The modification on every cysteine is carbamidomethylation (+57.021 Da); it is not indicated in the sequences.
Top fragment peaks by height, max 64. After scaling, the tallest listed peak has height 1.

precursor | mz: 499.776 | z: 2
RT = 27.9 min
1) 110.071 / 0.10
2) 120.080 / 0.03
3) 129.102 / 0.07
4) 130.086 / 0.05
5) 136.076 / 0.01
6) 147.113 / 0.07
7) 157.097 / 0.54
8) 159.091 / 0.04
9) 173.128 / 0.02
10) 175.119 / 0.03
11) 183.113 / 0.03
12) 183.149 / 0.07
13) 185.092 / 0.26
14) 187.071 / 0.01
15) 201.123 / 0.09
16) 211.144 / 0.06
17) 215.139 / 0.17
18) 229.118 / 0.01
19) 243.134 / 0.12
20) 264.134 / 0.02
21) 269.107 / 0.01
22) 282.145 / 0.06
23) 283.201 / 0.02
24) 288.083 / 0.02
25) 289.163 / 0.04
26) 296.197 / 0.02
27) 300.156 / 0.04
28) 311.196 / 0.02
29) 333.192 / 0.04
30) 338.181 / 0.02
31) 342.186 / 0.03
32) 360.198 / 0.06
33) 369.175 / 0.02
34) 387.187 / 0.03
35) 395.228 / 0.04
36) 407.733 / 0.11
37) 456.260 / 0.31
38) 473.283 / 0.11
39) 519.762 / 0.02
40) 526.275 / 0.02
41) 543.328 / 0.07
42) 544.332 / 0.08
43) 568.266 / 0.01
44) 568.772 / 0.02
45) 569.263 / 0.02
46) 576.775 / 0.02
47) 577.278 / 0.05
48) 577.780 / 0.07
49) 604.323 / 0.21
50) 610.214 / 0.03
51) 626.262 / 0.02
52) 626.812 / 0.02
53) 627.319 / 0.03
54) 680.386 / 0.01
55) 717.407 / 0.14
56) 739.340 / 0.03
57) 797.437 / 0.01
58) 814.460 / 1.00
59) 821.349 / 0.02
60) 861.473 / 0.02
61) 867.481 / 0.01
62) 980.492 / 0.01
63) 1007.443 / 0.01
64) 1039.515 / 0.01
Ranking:
1) SPPLMIAGGR | 99%
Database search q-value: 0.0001; Protein match: Flotillin (flot1b, A0A8D3CFD5); Protein positions: 19-28; Precursor neutral mass: 997.537 Da
Explained peaks: [(175.119, "y1"), (289.163, "y3"), (360.198, "y4"), (473.283, "y5"), (604.323, "y6"), (717.407, "y7"), (814.460, "y8"), (407.733, "y8 2+"), (456.260, "y9 2+"), (185.092, "b2"), (282.145, "b3"), (395.228, "b4"), (526.275, "b5"), (342.186, "y4-H2O"), (797.437, "y8-NH3"), (264.134, "b3-H2O"), (157.097, "a2"), (183.149, "int(PL-CO)"), (211.144, "int(PL)")]

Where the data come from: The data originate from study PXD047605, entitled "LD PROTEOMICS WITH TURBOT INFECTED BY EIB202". Sample source (organism): Scophthalmus maximus. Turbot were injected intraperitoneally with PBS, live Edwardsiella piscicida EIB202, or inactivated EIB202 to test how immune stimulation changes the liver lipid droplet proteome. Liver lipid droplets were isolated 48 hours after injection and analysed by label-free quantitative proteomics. Digestion protease: trypsin. Instrument used: Q Exactive HF. Fragmentation used: HCD.